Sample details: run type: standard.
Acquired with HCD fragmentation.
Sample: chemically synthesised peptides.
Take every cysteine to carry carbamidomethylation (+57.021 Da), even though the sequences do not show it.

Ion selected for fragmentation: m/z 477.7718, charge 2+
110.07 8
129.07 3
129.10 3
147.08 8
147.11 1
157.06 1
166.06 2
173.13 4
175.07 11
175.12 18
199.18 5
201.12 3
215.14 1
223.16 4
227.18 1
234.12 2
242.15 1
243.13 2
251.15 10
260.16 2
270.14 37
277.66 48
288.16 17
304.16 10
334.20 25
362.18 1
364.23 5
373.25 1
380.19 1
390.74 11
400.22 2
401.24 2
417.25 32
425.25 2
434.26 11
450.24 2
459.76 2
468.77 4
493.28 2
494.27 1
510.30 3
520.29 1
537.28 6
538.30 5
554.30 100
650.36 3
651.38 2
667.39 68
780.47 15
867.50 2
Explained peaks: 175.12: y1+, 304.16: y2+, 417.25: y3+, 554.30: y4+, 277.66: y4++, 667.39: y5+, 334.20: y5++, 780.47: y6+, 390.74: y6++, 867.50: y7+, 434.26: y7++, 175.07: b2+, 288.16: b3+, 401.24: b4+, 538.30: b5+, 651.38: b6+, 400.22: y3-NH3+, 537.28: y4-NH3+, 650.36: y5-NH3+, 425.25: y7-H2O++, 157.06: b2-H2O+, 270.14: b3-H2O+, 520.29: b5-H2O+, 147.08: a2+, 260.16: a3+, 510.30: a5+, 468.77: precursor-H2O++, 173.13: internal SI-CO, 199.18: internal II-CO, 201.12: internal SI, 215.14: internal IE-CO, 223.16: internal IH-CO, 227.18: internal II, 243.13: internal IE, 251.15: internal IH, 362.18: internal HIE-H2O, 364.23: internal IIH, 380.19: internal HIE, 493.28: internal IHIE, 110.07: Imm-H
Proposed peptide: SSIIHIER [99%]
Modifications: none
Chemical formula: C41H71N13O13
Precursor mass error: -0.4 ppm
Share of listed intensity explained: 96%
Bond coverage: 7 of 7
Order not fixed by the main ion series: none